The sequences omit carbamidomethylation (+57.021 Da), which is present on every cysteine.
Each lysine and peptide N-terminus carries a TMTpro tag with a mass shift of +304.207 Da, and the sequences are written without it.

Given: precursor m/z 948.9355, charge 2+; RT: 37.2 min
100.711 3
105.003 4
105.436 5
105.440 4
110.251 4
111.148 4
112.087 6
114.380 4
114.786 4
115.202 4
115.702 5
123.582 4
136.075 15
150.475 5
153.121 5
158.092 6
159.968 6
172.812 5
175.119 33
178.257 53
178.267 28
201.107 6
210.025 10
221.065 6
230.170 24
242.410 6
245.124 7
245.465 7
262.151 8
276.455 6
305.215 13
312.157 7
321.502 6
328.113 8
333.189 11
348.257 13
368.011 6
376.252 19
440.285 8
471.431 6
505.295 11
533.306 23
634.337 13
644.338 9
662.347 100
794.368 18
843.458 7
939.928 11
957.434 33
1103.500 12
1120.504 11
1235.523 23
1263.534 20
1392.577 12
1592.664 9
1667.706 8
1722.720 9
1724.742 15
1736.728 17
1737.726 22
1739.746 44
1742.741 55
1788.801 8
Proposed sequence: AEECYYDETVASR
Match probability: 99%
Modified residues: only the fixed ones
Formula: C74[13C]7H122N18[15N]2O30S
Mass error: +1.7 ppm
Intensity explained: 49%
Protein: Laminin subunit alpha-2 (Lama2, Q60675)
Location: 346-358
Organism: Mus musculus
Precursor neutral mass: 1895.856 Da
Labelled peaks: 175.119 y1 +R; 262.151 y2 +S; 333.189 y3 +A; 533.306 y5 +TV; 662.347 y6 +E; 1103.500 y9 +YYD; 1263.534 y10 +C; 1392.577 y11 +E; 376.252 b1 +A; 505.295 b2 +E; 634.337 b3 +E; 794.368 b4 +C; 957.434 b5 +Y; 1120.504 b6 +Y; 1235.523 b7 +D; 158.092 y1-17; 245.124 y2-17; 644.338 y6-18; 348.257 a1; 939.928 precursor-18^2; 112.087 immonium R-17; 136.075 immonium Y; 305.215 whole tag

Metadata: Sampled organism(s): Mus musculus. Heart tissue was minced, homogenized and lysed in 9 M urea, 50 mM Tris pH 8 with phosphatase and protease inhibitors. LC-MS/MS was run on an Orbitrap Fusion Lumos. The sample: material: heart. Proteolytic enzyme: trypsin. Peptides were fragmented with HCD and the spectra were recorded on Orbitrap Fusion Lumos.